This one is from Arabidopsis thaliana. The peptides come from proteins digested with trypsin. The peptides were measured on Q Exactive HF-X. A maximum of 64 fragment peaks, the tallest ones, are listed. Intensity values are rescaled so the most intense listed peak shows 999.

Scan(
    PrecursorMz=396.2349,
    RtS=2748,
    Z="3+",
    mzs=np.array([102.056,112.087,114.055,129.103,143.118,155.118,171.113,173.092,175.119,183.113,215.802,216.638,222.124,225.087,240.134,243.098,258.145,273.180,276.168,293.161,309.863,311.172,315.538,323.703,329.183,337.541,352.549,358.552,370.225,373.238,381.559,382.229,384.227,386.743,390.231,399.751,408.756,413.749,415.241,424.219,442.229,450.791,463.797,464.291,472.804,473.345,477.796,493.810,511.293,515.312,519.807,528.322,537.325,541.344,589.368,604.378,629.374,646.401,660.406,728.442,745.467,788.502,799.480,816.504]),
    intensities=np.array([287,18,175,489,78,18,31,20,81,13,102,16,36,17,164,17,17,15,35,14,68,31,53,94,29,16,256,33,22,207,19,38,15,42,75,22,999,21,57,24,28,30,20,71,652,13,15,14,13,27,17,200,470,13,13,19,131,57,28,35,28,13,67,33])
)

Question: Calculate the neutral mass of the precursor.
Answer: Neutral mass = 3 × (m/z − 1.00728) = 1185.683 Da.

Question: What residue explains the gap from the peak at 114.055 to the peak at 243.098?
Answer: The distance between the peaks is 129.043, which fits the residue mass of glutamate (E), 129.043.

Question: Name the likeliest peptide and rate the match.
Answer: (ac)-AEKAVTIRTR
Reliability: 0.99

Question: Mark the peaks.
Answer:
- imm E, 102.056
- imm R-NH3, 112.087
- b1, 114.055
- internal AV-CO, 143.118
- internal AV, 171.113
- y1, 175.119
- y3(2+), 216.638
- b2-H2O, 225.087
- internal EK-H2O, 240.134
- b2, 243.098
- internal EK, 258.145
- y4(2+), 273.180
- y2, 276.168
- internal EKA-H2O, 311.172
- y8(3+), 315.538
- y5(2+), 323.703
- internal EKA, 329.183
- y9(3+), 358.552
- y6(2+), 373.238
- p-H2O(3+), 390.231
- y7-H2O(2+), 399.751
- y7(2+), 408.756
- y3-NH3, 415.241
- b4-H2O, 424.219
- b4, 442.229
- y8-H2O(2+), 463.797
- y8-NH3(2+), 464.291
- y8(2+), 472.804
- y4-NH3, 528.322
- y9(2+), 537.325
- y5-NH3, 629.374
- y5, 646.401
- y6-NH3, 728.442
- y6, 745.467
- y7-NH3, 799.480
- y7, 816.504